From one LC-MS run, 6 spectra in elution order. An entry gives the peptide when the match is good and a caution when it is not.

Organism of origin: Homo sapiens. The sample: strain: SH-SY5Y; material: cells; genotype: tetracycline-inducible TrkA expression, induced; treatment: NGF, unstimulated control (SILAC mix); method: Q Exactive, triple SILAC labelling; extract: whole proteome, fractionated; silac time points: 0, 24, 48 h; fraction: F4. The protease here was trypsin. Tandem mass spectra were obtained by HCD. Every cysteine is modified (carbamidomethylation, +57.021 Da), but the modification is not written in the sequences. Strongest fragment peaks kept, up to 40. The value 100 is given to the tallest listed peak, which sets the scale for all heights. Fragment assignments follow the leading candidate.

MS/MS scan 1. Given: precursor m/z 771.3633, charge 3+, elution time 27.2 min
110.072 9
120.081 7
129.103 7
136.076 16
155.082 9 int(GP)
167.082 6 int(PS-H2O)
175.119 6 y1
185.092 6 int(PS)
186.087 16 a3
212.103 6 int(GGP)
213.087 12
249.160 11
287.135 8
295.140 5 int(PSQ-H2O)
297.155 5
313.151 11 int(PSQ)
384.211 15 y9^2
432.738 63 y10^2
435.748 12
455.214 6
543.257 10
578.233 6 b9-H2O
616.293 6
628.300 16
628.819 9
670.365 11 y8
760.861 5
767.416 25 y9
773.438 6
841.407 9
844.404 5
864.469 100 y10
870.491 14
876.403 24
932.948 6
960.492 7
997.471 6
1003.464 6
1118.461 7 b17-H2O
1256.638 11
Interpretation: [Acetyl]-GGGGPGGGGPGGGSAGGPSQPPGGGGPGIR 60%

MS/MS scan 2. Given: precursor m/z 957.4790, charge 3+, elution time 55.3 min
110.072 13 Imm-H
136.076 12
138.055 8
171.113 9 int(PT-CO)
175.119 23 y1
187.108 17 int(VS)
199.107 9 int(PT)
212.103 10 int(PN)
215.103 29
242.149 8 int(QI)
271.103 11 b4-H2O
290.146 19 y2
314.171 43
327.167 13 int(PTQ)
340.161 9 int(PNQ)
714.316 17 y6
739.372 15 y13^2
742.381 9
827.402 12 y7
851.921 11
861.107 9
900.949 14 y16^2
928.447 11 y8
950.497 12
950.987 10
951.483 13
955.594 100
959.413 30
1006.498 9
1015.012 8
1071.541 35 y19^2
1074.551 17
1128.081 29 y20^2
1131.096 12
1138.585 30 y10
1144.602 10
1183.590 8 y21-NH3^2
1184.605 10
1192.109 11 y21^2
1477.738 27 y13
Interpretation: GSSGPTQINQVVSHPNQPLTITAHDDR via the M+1 peak 90%

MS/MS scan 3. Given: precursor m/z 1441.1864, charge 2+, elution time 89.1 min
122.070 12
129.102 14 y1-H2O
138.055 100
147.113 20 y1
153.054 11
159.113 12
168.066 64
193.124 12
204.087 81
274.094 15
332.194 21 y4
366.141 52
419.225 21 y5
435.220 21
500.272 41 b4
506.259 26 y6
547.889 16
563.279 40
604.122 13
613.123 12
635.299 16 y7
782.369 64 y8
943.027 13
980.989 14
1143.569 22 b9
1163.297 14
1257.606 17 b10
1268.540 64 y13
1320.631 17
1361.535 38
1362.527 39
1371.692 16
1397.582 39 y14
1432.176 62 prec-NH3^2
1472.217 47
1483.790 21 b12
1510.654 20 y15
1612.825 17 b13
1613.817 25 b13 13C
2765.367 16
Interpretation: LEKEIETYHNLLEGGQEDFESSGAGK via the M+1 peak 90%

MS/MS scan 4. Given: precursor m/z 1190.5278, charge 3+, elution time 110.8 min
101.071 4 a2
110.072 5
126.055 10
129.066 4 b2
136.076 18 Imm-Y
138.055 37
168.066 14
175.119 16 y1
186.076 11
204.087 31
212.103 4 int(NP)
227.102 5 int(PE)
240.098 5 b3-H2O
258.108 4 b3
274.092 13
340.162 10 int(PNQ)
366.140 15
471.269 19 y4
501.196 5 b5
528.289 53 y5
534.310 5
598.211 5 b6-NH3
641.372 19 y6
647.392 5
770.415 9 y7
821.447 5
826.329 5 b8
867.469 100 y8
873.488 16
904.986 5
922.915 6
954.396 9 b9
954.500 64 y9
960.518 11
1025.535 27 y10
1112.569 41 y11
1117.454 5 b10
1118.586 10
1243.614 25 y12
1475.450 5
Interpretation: GAEQDNPNQYSWGENYAGSSGLMSASPELGPAQR via the M+1 peak 85%

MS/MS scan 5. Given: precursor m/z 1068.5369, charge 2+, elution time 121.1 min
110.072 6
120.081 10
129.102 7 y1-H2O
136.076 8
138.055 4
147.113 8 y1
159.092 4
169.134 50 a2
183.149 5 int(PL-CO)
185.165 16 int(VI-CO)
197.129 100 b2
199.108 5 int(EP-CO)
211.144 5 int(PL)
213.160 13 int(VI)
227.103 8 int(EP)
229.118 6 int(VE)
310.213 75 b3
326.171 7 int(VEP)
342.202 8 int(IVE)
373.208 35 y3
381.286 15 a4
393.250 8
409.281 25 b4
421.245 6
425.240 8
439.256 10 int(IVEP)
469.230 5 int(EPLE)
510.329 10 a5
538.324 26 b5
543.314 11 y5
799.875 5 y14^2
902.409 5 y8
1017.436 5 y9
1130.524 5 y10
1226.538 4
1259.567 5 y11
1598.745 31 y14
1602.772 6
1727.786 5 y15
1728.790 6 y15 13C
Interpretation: PVIVEPLEQ[Deamidated]LDDEDGLPEK 99%

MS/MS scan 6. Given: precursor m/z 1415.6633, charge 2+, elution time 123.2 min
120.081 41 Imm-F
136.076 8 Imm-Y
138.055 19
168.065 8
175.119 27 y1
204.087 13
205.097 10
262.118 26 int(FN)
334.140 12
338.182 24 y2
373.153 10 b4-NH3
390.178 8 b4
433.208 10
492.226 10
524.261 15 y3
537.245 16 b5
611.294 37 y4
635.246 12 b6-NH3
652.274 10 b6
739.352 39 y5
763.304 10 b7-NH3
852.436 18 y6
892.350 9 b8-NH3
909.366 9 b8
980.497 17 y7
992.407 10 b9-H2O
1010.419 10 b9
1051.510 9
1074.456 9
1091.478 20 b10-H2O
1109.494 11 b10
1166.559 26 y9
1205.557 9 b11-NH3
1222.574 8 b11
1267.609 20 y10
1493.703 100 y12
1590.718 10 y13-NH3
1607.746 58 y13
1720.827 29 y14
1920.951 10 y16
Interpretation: GAFNFDQETVINPETGEQIQSWYR via the M+1 peak 90%